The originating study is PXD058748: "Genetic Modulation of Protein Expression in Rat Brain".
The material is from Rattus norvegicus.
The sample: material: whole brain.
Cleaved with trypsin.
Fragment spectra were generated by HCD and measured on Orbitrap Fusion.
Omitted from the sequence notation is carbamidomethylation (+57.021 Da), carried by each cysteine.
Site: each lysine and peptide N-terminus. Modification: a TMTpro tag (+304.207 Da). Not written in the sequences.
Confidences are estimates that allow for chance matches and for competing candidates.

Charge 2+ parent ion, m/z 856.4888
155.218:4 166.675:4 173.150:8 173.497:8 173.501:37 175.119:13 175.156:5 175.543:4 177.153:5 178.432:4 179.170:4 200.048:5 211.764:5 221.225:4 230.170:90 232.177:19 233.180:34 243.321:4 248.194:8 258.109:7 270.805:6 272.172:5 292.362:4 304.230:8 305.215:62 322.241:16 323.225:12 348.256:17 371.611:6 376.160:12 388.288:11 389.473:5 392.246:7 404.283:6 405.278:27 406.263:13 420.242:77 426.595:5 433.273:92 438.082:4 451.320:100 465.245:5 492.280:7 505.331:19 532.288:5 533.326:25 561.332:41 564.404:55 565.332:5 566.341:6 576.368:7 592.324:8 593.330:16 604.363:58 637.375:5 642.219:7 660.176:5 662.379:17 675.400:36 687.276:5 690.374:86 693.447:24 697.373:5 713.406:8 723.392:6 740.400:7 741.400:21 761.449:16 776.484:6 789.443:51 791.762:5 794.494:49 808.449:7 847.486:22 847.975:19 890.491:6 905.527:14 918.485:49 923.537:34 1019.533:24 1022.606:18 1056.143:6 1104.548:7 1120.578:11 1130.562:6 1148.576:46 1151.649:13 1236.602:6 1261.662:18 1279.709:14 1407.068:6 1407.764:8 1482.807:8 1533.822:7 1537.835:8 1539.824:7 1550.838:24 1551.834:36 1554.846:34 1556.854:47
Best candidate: QQEVETELK, probability 99%
Precursor error: -1.1 ppm
Bonds covered: 8 of 8
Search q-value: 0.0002
Neutral mass: 1710.963 Da
Order not shown by the fragments: none
Ions assigned: int QE = 258.109 | tag ion = 305.215 | a1 = 405.278 | b1 = 433.273 | y1 = 451.320 | b2 = 561.332 | y2 = 564.404 | a3 = 662.379 | b3 = 690.374 | y3 = 693.447 | a4 = 761.449 | y4-H2O = 776.484 | b4 = 789.443 | y4 = 794.494 | precursor-H2O^2+ = 847.486 | precursor-NH3^2+ = 847.975 | a5 = 890.491 | y5-H2O = 905.527 | b5 = 918.485 | y5 = 923.537 | b6 = 1019.533 | y6 = 1022.606 | a7 = 1120.578 | b7-H2O = 1130.562 | b7 = 1148.576 | y7 = 1151.649 | b8 = 1261.662 | y8 = 1279.709